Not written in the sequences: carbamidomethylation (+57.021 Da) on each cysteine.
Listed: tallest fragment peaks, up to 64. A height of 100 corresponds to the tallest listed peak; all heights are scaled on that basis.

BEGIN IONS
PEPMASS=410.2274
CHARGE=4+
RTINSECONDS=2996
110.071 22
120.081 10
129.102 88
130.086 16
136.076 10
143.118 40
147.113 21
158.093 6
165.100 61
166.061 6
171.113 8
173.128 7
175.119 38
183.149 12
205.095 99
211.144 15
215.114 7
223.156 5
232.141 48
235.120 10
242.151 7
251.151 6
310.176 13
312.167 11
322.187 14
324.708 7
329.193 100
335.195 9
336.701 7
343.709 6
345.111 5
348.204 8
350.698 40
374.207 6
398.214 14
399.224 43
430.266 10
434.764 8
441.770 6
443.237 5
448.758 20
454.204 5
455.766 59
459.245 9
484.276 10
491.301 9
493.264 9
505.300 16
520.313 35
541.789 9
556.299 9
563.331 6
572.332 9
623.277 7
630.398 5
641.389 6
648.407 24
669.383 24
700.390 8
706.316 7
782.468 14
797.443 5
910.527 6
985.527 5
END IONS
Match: LPHIAHIQVADNPGR
Reliability: 0.99
Mods: none
Theoretical neutral mass: 1636.8798 Da
Precursor error: +0.4 ppm
Bond coverage: 10 of 14
Assignments: 110.071 -> imm. H; 143.118 -> internal VA-28; 158.093 -> y1-17; 165.100 -> y3^2; 171.113 -> internal VA; 175.119 -> y1; 183.149 -> a2; 211.144 -> b2; 215.114 -> y2-17; 223.156 -> internal HI-28; 232.141 -> y2; 235.120 -> internal PH; 242.151 -> internal IQ; 251.151 -> internal HI; 312.167 -> y3-17; 322.187 -> internal HIA; 329.193 -> y3; 335.195 -> b6^2; 348.204 -> b3; 399.224 -> b11^3; 443.237 -> y4; 455.766 -> b8^2; 459.245 -> internal HIAH; 505.300 -> b9^2; 556.299 -> internal PHIAH; 641.389 -> a6; 669.383 -> b6; 782.468 -> b7; 910.527 -> b8

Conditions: The protease used was trypsin. Fragmentation was carried out by HCD, with Orbitrap Exploris 480 as the instrument.